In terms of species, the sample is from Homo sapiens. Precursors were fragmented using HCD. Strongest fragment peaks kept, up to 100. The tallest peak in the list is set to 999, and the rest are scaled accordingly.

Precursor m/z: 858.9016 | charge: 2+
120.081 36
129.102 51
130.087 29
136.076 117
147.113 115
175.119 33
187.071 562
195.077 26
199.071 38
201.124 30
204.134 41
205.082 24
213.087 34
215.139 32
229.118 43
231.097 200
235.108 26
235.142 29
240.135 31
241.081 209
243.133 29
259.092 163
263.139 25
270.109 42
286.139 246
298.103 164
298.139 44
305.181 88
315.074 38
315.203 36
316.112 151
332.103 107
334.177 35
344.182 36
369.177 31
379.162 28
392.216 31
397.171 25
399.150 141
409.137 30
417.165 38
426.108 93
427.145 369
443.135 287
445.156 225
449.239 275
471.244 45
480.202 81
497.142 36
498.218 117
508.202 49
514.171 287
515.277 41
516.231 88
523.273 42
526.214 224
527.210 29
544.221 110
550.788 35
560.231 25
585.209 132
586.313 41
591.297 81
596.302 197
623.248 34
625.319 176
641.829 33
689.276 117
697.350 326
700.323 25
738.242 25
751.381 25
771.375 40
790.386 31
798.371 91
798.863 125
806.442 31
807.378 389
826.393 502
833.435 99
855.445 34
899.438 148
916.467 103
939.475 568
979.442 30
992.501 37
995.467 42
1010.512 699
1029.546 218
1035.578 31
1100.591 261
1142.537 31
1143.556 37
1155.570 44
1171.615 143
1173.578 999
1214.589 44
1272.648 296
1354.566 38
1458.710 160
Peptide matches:
  EEGEVYAIETFGSTGK | almost certain, 99%
Modifications: none | Elemental formula: C75H113N17O29 | Precursor mass error: -0.2 ppm | Share of listed intensity explained: 63%
Peaks accounted for:
147.113 → y1
204.134 → y2
305.181 → y3
392.216 → y4
449.239 → y5
596.302 → y6
697.350 → y7
826.393 → y8
939.475 → y9
1010.512 → y10
1173.578 → y11
1272.648 → y12
1458.710 → y14
259.092 → b2
316.112 → b3
445.156 → b4
544.221 → b5
129.102 → y1-H2O
130.087 → y1-NH3
992.501 → y10-H2O
1155.570 → y11-H2O
241.081 → b2-H2O
298.103 → b3-H2O
427.145 → b4-H2O
526.214 → b5-H2O
689.276 → b6-H2O
231.097 → a2
516.231 → a5
187.071 → internal-EG
201.124 → internal-EV-CO
215.139 → internal-IE-CO
229.118 → internal-EV
235.108 → internal-YA
235.142 → internal-VY-CO
243.133 → internal-IE
263.139 → internal-VY
286.139 → internal-GEV
334.177 → internal-VYA
344.182 → internal-IET
120.081 → imm(F)
136.076 → imm(Y)